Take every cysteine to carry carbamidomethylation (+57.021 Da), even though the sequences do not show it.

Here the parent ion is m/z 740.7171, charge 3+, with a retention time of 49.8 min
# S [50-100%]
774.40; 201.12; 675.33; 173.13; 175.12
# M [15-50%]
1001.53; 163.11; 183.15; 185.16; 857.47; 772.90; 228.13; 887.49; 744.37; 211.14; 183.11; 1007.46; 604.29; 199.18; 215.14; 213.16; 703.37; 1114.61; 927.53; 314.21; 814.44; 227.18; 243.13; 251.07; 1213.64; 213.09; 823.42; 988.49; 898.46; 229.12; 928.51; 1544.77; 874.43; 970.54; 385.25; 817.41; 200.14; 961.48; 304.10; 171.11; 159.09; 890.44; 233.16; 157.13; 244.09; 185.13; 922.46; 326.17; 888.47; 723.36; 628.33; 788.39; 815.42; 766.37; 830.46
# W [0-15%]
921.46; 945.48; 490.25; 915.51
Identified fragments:
774.40 y7
201.12 b2
675.33 y6
173.13 a2
1001.53 y9
887.49 y8
183.11 b2-18
1007.46 b10
604.29 y5
1114.61 y10
314.21 b3
874.43 b9-18
244.09 int GGE
628.33 b7
788.39 y14-17^2
490.25 y4
Plausible peptides:
  SLLAGGEYTDVLNIVANDVEK	very high
Mods: none
Calculated mass: 2219.1321 Da
Mass error: -1.2 ppm
Intensity explained: 37%
Bonds covered: 11 of 20
Precursor neutral mass: 2219.129 Da

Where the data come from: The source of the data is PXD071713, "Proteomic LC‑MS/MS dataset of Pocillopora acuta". Sample species: Pocillopora acuta. Digestion protease: trypsin. The instrument in this experiment was Q Exactive HF; ions were fragmented by HCD.